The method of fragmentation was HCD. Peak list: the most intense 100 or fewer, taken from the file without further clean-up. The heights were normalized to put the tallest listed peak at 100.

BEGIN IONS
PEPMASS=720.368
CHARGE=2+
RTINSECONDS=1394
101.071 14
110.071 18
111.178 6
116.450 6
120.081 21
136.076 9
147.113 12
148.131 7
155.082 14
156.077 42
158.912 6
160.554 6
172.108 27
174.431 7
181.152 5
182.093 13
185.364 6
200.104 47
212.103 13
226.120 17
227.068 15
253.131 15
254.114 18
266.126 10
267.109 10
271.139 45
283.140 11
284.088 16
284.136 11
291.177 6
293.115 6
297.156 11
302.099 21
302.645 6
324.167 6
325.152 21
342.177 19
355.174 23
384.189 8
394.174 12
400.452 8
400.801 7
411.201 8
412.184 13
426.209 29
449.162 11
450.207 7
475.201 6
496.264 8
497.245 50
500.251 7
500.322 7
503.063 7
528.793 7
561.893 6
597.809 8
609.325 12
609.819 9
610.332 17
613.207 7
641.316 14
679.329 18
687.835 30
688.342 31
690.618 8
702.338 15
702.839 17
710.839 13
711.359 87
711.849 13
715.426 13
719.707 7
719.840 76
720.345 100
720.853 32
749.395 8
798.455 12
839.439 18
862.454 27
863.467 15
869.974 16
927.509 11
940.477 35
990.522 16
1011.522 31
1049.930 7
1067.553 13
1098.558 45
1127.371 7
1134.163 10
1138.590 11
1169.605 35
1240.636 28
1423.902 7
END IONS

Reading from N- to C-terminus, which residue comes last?
Histidine, symbol H.

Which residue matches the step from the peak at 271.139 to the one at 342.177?
The peaks are 71.038 apart, matching alanine (A) with residue mass 71.037.

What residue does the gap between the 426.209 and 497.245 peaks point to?
The step is 71.036; alanine (A) has residue mass 71.037 and matches it.

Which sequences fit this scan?
QAAASATQTIAAAQH (confidence 99%)

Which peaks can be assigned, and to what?
y1+: 156.077
y2+: 284.136
y3+: 355.174
y4+: 426.209
y5+: 497.245
y6+: 610.332
y8+: 839.439
y9+: 940.477
y10+: 1011.522
y11+: 1098.558
y12+: 1169.605
y13+: 1240.636
b2+: 200.104
b3+: 271.139
b4+: 342.177
b6+: 500.251
y2-H2O+: 266.126
y2-NH3+: 267.109
b2-H2O+: 182.093
b3-H2O+: 253.131
b3-NH3+: 254.114
b4-H2O+: 324.167
b4-NH3+: 325.152
b5-H2O+: 411.201
b5-NH3+: 412.184
b12-H2O+: 1067.553
b13-H2O+: 1138.590
a1+: 101.071
a2+: 172.108
p-H2O++: 711.359
p-NH3++: 711.849
imm H: 110.071